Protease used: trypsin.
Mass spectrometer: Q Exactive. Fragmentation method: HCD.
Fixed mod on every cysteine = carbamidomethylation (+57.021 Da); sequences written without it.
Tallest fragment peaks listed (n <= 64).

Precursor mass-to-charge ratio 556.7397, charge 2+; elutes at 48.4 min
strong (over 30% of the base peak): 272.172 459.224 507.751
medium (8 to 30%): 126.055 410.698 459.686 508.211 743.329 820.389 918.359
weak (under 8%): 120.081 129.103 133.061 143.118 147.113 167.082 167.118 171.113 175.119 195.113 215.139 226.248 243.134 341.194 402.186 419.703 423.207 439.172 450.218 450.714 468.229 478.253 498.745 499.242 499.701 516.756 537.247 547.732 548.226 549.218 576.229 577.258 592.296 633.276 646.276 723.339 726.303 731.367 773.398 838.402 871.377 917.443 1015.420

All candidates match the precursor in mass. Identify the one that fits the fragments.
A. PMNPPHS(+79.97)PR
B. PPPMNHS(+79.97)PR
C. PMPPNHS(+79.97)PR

The peptide is PPPMNHS(+79.97)PR (B). Tally of matched b and y ions: 7 for A, 11 for B and 8 for C.

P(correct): 99%
Marked peaks:
a2: 167.12
y1: 175.12
b2: 195.11
y2: 272.17
y3-H3PO4: 341.19
y7-H3PO4^2: 410.70
b4: 423.21
y3: 439.17
y8-H3PO4^2: 459.22
y7^2: 459.69
y4-H3PO4: 478.25
y8-NH3^2: 499.70
p-H3PO4^2: 507.75
y8^2: 508.21
b5: 537.25
p-H2O^2: 547.73
p-NH3^2: 548.23
y4: 576.23
int(PPMNH): 577.26
y5-H3PO4: 592.30
y6-H3PO4: 723.34
b7-H3PO4: 743.33
y7-H3PO4: 820.39
y8-H3PO4: 917.44
y7: 918.36
y8: 1015.42